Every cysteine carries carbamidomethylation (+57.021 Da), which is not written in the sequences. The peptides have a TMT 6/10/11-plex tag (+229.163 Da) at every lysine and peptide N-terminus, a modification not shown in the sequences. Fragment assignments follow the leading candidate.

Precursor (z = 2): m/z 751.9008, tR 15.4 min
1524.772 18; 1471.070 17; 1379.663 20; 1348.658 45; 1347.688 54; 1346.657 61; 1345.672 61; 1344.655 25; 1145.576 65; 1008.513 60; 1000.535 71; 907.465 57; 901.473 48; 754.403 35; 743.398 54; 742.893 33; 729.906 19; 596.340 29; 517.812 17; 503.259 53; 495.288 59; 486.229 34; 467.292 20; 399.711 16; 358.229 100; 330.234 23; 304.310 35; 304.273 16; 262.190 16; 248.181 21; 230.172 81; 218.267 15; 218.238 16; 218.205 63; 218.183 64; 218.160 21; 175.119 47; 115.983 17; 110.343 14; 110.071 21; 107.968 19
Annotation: y1 +R 175.119 | y5 503.259 | y9 907.465 | y10 +T 1008.513 | y11 +H 1145.576 | b1 +Q 358.229 | b2 +H 495.288 | b3 +T 596.340 | b5 +SA 754.403 | b6 +F 901.473 | b7 +V 1000.535 | y5-17 486.229 | a1 330.234 | a2 467.292 | prec-18^2+ 742.893 | prec-17^2+ 743.398 | immonium H 110.071 | cleaved tag 230.172
Likeliest peptide: QHTSAFVPSSGR 0.99
Modified residues: only the fixed ones | Chemical formula: C62[13C]4H104N19[15N]O20 | Calculated mass: 1501.7840 Da | Matched intensity: 57% | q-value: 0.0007 | Measured neutral mass: 1501.787 Da

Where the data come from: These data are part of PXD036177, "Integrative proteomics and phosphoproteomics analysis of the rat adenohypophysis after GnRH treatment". The sample originates from Rattus norvegicus. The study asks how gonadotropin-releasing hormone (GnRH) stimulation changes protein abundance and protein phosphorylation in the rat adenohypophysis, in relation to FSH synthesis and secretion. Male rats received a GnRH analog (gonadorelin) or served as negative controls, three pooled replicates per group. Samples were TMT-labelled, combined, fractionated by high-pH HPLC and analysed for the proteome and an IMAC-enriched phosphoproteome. Recorded for this sample: material: adenohypophysis; multiplexed conditions: negative control and GnRH (gonadorelin) treated. Cleaved with trypsin. Spectra from Q Exactive HF, fragmentation method HCD.